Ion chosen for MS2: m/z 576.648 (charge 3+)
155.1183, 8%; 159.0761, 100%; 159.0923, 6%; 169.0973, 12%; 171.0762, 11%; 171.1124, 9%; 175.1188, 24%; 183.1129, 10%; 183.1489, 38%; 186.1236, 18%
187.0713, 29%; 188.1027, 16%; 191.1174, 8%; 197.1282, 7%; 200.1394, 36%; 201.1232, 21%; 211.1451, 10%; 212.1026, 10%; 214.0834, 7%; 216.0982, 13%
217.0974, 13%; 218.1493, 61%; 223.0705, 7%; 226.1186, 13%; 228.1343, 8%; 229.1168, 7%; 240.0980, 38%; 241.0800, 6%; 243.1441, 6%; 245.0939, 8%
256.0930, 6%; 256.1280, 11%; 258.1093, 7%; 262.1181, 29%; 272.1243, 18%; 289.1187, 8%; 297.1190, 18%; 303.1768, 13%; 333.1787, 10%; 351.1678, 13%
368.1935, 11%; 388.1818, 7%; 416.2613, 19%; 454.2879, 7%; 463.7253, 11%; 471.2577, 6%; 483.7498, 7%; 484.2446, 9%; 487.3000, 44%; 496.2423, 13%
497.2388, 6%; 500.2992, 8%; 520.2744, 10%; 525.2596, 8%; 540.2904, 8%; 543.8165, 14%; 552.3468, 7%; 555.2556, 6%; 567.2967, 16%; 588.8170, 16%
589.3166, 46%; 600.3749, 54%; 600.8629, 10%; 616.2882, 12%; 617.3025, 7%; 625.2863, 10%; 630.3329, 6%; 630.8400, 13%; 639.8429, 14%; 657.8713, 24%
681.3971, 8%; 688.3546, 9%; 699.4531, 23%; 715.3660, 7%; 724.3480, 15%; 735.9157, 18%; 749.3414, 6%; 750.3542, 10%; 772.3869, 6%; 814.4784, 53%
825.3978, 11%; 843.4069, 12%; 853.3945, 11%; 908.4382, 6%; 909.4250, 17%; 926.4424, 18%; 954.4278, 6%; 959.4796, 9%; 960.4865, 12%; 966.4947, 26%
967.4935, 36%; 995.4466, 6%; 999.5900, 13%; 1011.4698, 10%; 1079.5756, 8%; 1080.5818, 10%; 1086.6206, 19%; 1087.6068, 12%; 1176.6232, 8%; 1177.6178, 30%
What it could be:
1) EQGVDLSK(cam)DVLALQR | 0.90
Modified residues: carbamidomethylation on K8 | Explained intensity: 28% | Cleavages seen: 11 of 14 | Observed mass: 1726.922 Da | Stretches of unproven order: E1-Q2, G3-V4, D5-L6
Peak identities: y1 (175.1188), y2 (303.1768), y3 (416.2613), y4 (487.3000), y5 (600.3749), y6 (699.4531), y7 (814.4784), y8 (999.5900), y8^2 (500.2992), y9 (1086.6206), y9^2 (543.8165), y11^2 (657.8713), y13^2 (735.9157), b2 (258.1093), b2-H2O (240.0980), b2-NH3 (241.0800), b3-H2O (297.1190), b6-NH3 (625.2863), b9-H2O (1011.4698), int(GVD) (272.1243), int(SK(cam)D) (388.1818)

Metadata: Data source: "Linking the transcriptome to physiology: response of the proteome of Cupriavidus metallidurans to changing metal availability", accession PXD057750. Source organism: Cupriavidus metallidurans CH34. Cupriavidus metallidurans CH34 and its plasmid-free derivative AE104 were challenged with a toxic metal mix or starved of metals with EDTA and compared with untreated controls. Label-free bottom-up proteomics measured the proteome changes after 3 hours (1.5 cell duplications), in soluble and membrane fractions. Conditions of this sample: medium: Tris-buffered mineral salt medium with sodium gluconate. Proteolysis was carried out with trypsin. Peptides were fragmented with HCD and the spectra were recorded on Orbitrap Exploris 480.